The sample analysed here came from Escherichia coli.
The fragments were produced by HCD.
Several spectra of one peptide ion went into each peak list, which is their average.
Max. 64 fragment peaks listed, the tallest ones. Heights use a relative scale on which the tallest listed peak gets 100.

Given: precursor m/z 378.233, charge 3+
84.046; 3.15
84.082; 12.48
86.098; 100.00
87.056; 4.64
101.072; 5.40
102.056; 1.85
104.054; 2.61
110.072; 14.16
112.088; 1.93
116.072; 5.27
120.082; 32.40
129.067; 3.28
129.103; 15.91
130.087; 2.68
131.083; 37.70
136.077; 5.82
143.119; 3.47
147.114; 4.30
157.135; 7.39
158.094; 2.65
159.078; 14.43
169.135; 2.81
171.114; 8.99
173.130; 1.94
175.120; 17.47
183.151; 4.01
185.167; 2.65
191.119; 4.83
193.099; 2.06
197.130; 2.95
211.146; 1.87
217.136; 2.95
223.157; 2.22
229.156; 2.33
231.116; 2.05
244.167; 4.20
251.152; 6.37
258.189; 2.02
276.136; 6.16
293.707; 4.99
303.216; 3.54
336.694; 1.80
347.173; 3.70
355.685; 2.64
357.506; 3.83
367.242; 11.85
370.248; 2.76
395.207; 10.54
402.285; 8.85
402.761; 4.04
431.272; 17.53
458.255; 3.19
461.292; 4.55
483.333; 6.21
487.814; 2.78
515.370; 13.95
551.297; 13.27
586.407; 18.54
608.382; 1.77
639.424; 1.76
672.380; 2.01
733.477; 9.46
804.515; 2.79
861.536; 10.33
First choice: SAIGAFALVKR (confidence 99%)
Molecular formula: C52H89N15O13
Matched intensity: 69%
Assigned peaks:
84.046; 3.15 ?
84.082; 12.48 imm(K-NH3)
86.098; 100.00 imm(L/I)
87.056; 4.64 ?
101.072; 5.40 internal GA-CO
102.056; 1.85 ?
104.054; 2.61 ?
110.072; 14.16 ?
112.088; 1.93 imm(R-NH3)
116.072; 5.27 ?
120.082; 32.40 imm(F)
129.067; 3.28 internal GA
129.103; 15.91 ?
130.087; 2.68 ?
131.083; 37.70 a2
136.077; 5.82 ?
143.119; 3.47 internal IG-CO
147.114; 4.30 ?
157.135; 7.39 ?
158.094; 2.65 y1-NH3
159.078; 14.43 b2
169.135; 2.81 ?
171.114; 8.99 internal IG
173.130; 1.94 ?
175.120; 17.47 y1
183.151; 4.01 ?
185.167; 2.65 ?
191.119; 4.83 ?
193.099; 2.06 ?
197.130; 2.95 ?
211.146; 1.87 ?
217.136; 2.95 ?
223.157; 2.22 ?
229.156; 2.33 ?
231.116; 2.05 ?
244.167; 4.20 a3
251.152; 6.37 ?
258.189; 2.02 y4 2+
276.136; 6.16 internal GAF
293.707; 4.99 y5 2+
303.216; 3.54 y2
336.694; 1.80 ?
347.173; 3.70 internal GAFA
355.685; 2.64 ?
357.506; 3.83 ?
367.242; 11.85 y6 2+
370.248; 2.76 ?
395.207; 10.54 ?
402.285; 8.85 y3
402.761; 4.04 y7 2+
431.272; 17.53 y8 2+
458.255; 3.19 ?
461.292; 4.55 ?
483.333; 6.21 ?
487.814; 2.78 y9 2+
515.370; 13.95 y4
551.297; 13.27 ?
586.407; 18.54 y5
608.382; 1.77 ?
639.424; 1.76 ?
672.380; 2.01 ?
733.477; 9.46 y6
804.515; 2.79 y7
861.536; 10.33 y8